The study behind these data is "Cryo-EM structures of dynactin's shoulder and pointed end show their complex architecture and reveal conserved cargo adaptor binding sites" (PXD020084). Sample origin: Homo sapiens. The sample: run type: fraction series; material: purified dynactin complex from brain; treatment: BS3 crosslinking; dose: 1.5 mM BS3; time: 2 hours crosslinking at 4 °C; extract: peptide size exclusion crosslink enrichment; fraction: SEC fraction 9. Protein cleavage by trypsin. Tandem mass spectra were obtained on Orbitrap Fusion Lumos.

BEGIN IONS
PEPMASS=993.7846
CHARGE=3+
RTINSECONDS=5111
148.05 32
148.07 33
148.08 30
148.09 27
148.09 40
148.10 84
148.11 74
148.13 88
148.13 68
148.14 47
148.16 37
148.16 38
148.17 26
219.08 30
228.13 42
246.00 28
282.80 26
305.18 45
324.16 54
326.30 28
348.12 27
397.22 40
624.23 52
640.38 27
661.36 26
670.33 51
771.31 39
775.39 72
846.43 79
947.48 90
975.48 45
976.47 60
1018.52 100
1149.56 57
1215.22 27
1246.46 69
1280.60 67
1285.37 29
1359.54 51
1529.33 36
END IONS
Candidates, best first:
  AM(+15.99)EEFFSDSGELVQIMMATANENLSAK	0.99
Modified residues: oxidation on M2 | Molecular formula: C126H199N31O46S3 | Share of listed intensity explained: 44% | Cleavages seen: 14 of 26 | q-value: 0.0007
Annotated peaks:
ion	m/z
b(2)	219.08
int(VQ)	228.13
y(3)	305.18
b(3)	348.12
b(5)	624.23
y(6)	661.36
b(6)	771.31
y(7)	775.39
y(8)	846.43
y(9)	947.48
y(10)	1018.52
y(11)	1149.56
b(11)	1246.46
y(12)	1280.60
b(12)	1359.54